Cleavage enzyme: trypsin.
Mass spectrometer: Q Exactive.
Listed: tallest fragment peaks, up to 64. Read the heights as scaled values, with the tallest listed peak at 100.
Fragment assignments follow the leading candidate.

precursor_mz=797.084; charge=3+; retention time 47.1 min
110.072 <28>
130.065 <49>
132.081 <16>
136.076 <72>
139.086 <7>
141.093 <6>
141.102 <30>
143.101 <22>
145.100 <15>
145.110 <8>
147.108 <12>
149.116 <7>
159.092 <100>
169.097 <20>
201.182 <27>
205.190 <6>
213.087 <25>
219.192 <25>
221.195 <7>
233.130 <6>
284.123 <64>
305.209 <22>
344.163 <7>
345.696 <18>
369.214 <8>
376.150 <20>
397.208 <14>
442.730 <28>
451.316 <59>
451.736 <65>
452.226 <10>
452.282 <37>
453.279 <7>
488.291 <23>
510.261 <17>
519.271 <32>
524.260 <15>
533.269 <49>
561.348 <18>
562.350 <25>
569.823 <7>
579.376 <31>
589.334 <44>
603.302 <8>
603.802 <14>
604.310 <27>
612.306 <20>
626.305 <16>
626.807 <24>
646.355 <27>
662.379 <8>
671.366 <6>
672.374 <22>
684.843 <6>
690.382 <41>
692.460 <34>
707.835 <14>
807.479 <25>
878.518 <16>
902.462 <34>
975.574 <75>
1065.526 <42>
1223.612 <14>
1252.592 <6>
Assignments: [(451.32, "y1 +K(itraq8)"), (579.38, "y2 +Q"), (692.46, "y3 +L"), (807.48, "y4 +D"), (878.52, "y5 +A"), (975.57, "y6 +P"), (488.29, "y6^2+"), (569.82, "y7^2+ +Y"), (452.28, "b1 +(itraq8)-F"), (589.33, "b2 +H"), (690.38, "b3 +T"), (345.70, "b3^2+"), (902.46, "b5 +PD"), (451.74, "b5^2+"), (1065.53, "b6 +Y"), (533.27, "b6^2+"), (626.31, "b7^2+ +W"), (707.84, "b8^2+ +Y"), (562.35, "y2-NH3"), (672.37, "b3-H2O"), (442.73, "b5-H2O^2+"), (524.26, "b6-H2O^2+"), (561.35, "a2"), (141.10, "int. PA-CO"), (169.10, "int. PA"), (213.09, "int. PD"), (284.12, "int. PAD"), (376.15, "int. PDY"), (397.21, "int. PADL"), (110.07, "H immonium"), (136.08, "Y immonium"), (159.09, "W immonium"), (305.21, "intact tag"), (626.81, "b7^2+ M+1")]
Interpretation: (itraq8)-FHTPDYWYPADLQK(itraq8)
Est. probability: 99%
Modifications: an iTRAQ 8-plex tag on the N-terminus and an iTRAQ 8-plex tag on K14; Formula: C100[13C]14H161N25[15N]2O29; Calculated mass: 2388.2364 Da; Explained intensity: 73%; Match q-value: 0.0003; Source protein: glutathione transferase (gstT, G8XRK0); Protein positions: 63-76; Measured neutral mass: 2388.230 Da; Order not shown by the fragments: P4-D5